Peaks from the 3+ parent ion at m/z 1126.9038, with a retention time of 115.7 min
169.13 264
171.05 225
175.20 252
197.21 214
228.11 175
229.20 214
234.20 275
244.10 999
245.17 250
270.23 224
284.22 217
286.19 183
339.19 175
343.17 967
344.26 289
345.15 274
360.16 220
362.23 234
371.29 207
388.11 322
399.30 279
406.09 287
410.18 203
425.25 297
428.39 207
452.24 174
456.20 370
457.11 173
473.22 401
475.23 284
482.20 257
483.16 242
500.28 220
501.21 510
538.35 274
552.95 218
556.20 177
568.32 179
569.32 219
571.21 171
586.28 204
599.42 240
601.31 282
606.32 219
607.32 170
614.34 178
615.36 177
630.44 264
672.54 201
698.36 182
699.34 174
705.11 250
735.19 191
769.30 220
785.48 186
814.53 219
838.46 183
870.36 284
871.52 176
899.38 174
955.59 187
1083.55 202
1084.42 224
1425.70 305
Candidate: AVVEGLEGTLNVPVSDTVNWTNNVTYMLQSK
Conf.: very likely, 90%
Modified residues: none; Calculated monoisotopic mass: 3377.6813 Da; Precursor error: +2.4 ppm; Intensity explained: 23%; Bonds covered: 13 of 30; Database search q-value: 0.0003; Precursor neutral mass: 3377.690 Da; Order not fixed by the main ion series: A1-V2, G8-T21, N22-V24, S30-K31
Fragment assignments: b2 at 171.05; y2 at 234.20; b3 at 270.23; y3 at 362.23; b4 at 399.30; b5 at 456.20; y4 at 475.23; b6 at 569.32; y10^2 at 599.42; y5 at 606.32; b7 at 698.36; y6 at 769.30; b9-H2O at 838.46; y7 at 870.36; y7 M+1 at 871.52; y9 or b11 at 1083.55

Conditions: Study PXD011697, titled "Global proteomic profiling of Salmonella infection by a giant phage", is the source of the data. Sample source (organism): Salmonella phage SPN3US. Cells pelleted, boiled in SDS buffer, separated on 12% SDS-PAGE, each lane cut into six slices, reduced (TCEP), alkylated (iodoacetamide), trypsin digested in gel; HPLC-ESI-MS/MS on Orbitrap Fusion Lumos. The sample: material: cells; medium: M9CA medium with glucose. The protease here was trypsin. The instrument was Orbitrap Fusion Lumos. Fragment tolerance: 0.5 m/z.